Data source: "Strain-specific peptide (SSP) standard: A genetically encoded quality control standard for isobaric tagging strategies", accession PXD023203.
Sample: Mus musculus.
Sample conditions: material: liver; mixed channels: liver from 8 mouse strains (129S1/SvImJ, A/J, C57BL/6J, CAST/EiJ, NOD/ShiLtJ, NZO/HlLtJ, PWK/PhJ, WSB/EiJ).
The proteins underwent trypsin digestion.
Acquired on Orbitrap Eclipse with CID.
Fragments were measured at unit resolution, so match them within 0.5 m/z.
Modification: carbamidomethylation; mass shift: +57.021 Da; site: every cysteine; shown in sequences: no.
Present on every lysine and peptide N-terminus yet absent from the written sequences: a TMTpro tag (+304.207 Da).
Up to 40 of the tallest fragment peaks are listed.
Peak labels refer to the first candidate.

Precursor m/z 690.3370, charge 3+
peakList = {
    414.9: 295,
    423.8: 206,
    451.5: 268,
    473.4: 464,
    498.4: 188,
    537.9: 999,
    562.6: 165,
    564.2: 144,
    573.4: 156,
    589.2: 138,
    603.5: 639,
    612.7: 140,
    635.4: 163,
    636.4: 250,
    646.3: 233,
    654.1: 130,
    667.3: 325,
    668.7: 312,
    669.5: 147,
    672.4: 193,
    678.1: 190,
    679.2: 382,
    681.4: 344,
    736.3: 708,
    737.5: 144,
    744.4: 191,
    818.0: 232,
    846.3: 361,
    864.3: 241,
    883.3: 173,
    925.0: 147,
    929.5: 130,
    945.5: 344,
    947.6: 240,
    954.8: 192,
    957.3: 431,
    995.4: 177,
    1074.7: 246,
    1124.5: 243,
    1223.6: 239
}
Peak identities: b7++ (473.4) | y8++ (498.4) | b8++ (537.9) | y9++ (562.6) | y4 (564.2) | b9++ or b3 (603.5) | y10++ (612.7) | b10++ (667.3) | y5 (679.2) | y6 (736.3) | y6 M+1 (737.5) | b12-H2O++ (744.4) | b6 or y7-H2O (846.3) | y7 (864.3) | b14++ (883.3) | b7 (945.5) | y8 (995.4) | b8 (1074.7) | y9 (1124.5) | y10 (1223.6)
Leading candidate: IQGGSVVEMQGDEMT[Formyl]R
ID confidence: 85%
Other possibilities: another sequence or form (15%)
Chemical formula: C78[13C]7H142N22[15N]2O31S2; Calculated mass: 2067.9890 Da; Bond coverage: 8 of 15; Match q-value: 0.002; Taxon: Mus musculus